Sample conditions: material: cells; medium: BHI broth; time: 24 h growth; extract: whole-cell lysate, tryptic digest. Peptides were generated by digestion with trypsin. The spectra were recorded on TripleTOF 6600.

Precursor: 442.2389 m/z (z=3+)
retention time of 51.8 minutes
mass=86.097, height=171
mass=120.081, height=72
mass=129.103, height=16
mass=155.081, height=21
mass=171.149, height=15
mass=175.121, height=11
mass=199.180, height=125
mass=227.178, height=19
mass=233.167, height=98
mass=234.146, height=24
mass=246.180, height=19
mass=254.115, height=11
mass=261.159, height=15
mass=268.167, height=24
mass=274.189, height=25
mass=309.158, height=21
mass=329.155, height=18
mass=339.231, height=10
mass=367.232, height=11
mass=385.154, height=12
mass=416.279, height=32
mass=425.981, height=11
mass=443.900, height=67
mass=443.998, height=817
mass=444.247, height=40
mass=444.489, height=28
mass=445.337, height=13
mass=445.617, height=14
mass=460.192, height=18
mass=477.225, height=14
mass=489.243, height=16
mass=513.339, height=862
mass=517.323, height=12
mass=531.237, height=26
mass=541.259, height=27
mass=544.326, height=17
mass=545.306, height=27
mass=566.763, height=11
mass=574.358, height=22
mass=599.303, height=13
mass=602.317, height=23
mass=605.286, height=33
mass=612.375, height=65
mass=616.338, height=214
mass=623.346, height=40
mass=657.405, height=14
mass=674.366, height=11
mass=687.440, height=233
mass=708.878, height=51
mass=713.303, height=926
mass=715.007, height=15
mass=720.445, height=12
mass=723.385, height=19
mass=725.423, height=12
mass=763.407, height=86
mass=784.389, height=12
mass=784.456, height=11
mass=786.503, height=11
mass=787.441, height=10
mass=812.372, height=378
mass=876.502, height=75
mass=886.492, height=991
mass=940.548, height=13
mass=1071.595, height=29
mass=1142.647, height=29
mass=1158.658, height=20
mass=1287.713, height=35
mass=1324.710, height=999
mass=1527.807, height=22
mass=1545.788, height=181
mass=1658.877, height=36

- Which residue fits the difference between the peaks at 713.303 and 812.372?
  Measured gap 99.069 versus residue mass 99.068: a match to valine (V).

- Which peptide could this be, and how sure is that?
  [-17.0265]-QAAMRGDVPGLVK
Est. probability: 0.99

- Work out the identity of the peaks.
  86.10: imm(L/I), 129.10: y1-H2O, 155.08: a2, 246.18: y2, 254.12: b3, 268.17: int PGL, 329.16: int RGD, 367.23: int VPGL, 385.15: b4, 416.28: y4, 513.34: y5, 541.26: b5, 713.30: b7, 784.46: y8, 812.37: b8, 940.55: y9, 1071.60: y10, 1142.65: y11, 1324.71: p

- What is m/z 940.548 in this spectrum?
  m/z 940.548 corresponds to y9, i.e. the last 9 residues (RGDVPGLVK), charge 1+.

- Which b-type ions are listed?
  b3, b4, b5, b7 and b8.